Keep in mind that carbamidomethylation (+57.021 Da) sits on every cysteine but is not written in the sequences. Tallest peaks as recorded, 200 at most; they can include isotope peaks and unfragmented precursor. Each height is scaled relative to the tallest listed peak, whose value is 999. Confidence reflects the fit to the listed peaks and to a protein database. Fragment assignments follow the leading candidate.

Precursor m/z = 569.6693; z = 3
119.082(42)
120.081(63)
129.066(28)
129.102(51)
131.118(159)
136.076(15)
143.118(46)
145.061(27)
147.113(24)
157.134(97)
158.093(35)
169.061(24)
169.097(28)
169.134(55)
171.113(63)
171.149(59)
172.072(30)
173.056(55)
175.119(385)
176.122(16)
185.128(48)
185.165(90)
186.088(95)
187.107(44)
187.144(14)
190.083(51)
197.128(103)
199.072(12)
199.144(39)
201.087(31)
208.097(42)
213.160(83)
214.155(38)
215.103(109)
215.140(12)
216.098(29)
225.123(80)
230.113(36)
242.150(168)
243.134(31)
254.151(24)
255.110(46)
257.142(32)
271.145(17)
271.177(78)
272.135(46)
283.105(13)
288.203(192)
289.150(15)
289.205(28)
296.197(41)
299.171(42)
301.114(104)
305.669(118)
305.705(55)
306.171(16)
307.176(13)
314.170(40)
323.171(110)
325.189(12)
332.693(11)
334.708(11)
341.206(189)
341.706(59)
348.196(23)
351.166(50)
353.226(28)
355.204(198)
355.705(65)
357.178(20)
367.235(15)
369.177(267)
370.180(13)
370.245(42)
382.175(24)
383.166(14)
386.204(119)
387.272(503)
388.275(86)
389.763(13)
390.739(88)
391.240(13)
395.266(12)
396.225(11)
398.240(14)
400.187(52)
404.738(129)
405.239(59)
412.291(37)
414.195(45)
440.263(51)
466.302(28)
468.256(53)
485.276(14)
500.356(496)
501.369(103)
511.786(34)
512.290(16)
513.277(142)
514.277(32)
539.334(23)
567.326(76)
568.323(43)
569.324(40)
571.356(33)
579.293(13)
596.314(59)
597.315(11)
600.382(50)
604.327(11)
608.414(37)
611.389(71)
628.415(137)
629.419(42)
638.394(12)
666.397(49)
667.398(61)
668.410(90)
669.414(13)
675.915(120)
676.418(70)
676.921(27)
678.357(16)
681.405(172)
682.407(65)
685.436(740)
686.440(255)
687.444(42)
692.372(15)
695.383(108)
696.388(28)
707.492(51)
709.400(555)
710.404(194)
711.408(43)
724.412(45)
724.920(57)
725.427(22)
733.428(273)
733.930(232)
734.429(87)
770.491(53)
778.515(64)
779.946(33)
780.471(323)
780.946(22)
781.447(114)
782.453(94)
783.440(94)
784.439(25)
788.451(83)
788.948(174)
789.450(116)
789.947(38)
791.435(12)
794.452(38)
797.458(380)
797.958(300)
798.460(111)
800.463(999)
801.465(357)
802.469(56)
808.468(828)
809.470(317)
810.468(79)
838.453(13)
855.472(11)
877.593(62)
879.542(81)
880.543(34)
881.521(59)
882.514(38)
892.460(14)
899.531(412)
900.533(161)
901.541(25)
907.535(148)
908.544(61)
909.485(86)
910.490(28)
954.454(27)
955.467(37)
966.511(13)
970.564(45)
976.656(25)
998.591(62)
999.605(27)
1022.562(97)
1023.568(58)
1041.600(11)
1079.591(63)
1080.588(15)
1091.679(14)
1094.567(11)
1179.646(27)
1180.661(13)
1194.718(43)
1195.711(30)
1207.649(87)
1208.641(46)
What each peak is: 145.061 -> internal DG-CO, 158.093 -> y1-NH3, 169.134 -> internal PV-CO, 171.149 -> internal VV-CO, 173.056 -> internal DG, 175.119 -> y1, 176.122 -> y1 M+1, 185.165 -> internal IV-CO, 186.088 -> internal GQ, 187.107 -> internal VD-CO, 197.128 -> internal PV, 199.144 -> internal VV, 213.160 -> internal IV, 214.155 -> a2, 215.103 -> internal VD, 225.123 -> b2-NH3, 242.150 -> b2, 257.142 -> b4^2, 271.177 -> y2-NH3, 272.135 -> internal DR, 288.203 -> y2, 289.205 -> y2 M+1, 296.197 -> internal PVV, 299.171 -> internal GQI, 301.114 -> internal DGQ, 305.669 -> b5^2, 306.171 -> b5^2 M+1, 314.170 -> internal VVD, 334.708 -> y6-NH3^2, 355.204 -> b6^2, 355.705 -> b6^2 M+1, 357.178 -> b3, 370.245 -> y3-NH3, 387.272 -> y3, 388.275 -> y3 M+1, 395.266 -> internal PVVV, 396.225 -> b7-NH3^2, 398.240 -> internal GQIV, 404.738 -> b7^2, 405.239 -> b7^2 M+1, 468.256 -> internal DRPV, 500.356 -> y4, 511.786 -> b9^2, 512.290 -> b9^2 M+1, 513.277 -> b4, 514.277 -> b4 M+1, 604.327 -> b11^2, 611.389 -> y5-NH3, 628.415 -> y5, 629.419 -> y5 M+1, 667.398 -> y12-NH3^2, 668.410 -> y6-NH3, 669.414 -> y6-NH3 M+1, 675.915 -> y12^2, 676.418 -> y12^2 M+1, 676.921 -> y12^2 M+2, 681.405 -> a6, 682.407 -> a6 M+1, 685.436 -> y6, 686.440 -> y6 M+1, 687.444 -> y6 M+2, 692.372 -> b6-NH3, 709.400 -> b6, 710.404 -> b6 M+1, 711.408 -> b6 M+2, 724.920 -> y13-NH3^2, 725.427 -> y13-NH3^2 M+1, 733.428 -> y13^2, 733.930 -> y13^2 M+1, 734.429 -> y13^2 M+2, 780.471 -> a7, 783.440 -> y7-NH3, 784.439 -> y7-NH3 M+1, 788.451 -> y14-H2O^2, 788.948 -> y14-NH3^2, 789.450 -> y14-NH3^2 M+1, 789.947 -> y14-NH3^2 M+2, 791.435 -> b7-NH3, 797.458 -> y14^2, 797.958 -> y14^2 M+1, 798.460 -> y14^2 M+2, 800.463 -> y7, 801.465 -> y7 M+1, 802.469 -> y7 M+2, 808.468 -> b7, 809.470 -> b7 M+1, 810.468 -> b7 M+2, 879.542 -> a8, 880.543 -> a8 M+1, 881.521 -> y8-H2O, 899.531 -> y8, 900.533 -> y8 M+1, 901.541 -> y8 M+2, 907.535 -> b8, 908.544 -> b8 M+1, 1022.562 -> b9, 1023.568 -> b9 M+1, 1079.591 -> b10, 1080.588 -> b10 M+1, 1179.646 -> a11, 1194.718 -> y11, 1195.711 -> y11 M+1, 1207.649 -> b11
Top hit: IQDRPVVVDGQIVIR, probability 99%
Explained intensity: 76%; Bonds covered: 14 of 14; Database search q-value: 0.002; Organism: Paracoccus denitrificans; Neutral mass: 1705.986 Da

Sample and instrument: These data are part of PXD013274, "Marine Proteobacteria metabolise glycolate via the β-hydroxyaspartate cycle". Organism of origin: Paracoccus denitrificans PD1222. The sample: strain: PD1222; material: cells; time: mid-exponential phase; extract: SDS lysate, tryptic peptides (SP3). The protease used was trypsin. What were the spectra measured on? Q Exactive.